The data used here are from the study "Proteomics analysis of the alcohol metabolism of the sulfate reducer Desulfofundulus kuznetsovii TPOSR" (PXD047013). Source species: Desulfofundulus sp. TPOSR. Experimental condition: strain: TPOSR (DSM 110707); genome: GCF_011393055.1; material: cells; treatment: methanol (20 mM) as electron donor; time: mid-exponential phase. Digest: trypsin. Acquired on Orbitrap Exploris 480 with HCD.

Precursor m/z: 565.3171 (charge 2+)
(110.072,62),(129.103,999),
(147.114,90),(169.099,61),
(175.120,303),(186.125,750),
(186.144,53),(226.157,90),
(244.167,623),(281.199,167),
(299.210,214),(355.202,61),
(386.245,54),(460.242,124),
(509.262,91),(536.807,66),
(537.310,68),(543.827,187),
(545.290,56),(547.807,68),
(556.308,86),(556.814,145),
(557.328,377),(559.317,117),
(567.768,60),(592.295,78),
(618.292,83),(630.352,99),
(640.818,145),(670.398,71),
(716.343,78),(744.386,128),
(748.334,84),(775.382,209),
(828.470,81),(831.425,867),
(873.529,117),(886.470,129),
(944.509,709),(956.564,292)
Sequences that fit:
- GKISNAVSEPK	0.99
Modifications: none
Chemical formula: C48H84N14O17
Calculated mass: 1128.6139 Da
Explained intensity: 70%
Backbone bonds with an ion: 9 of 10
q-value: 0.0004
Termini: one end was not made by the enzyme
Interpreted peaks: y1-H2O (129.103); y1 (147.114); b2-NH3 (169.099); b2 (186.125); y2-H2O (226.157); y2 (244.167); b3-H2O (281.199); b3 (299.210); y3-H2O (355.202); b4 (386.245); y4 (460.242); y10++ (536.807); y10++ 13C (537.310); precursor-H2O++ (556.308); precursor-NH3++ (556.814); y5 (559.317); y6 (630.352); b7 (670.398); y7 (744.386); y8 (831.425); b9 (886.470); y9 (944.509)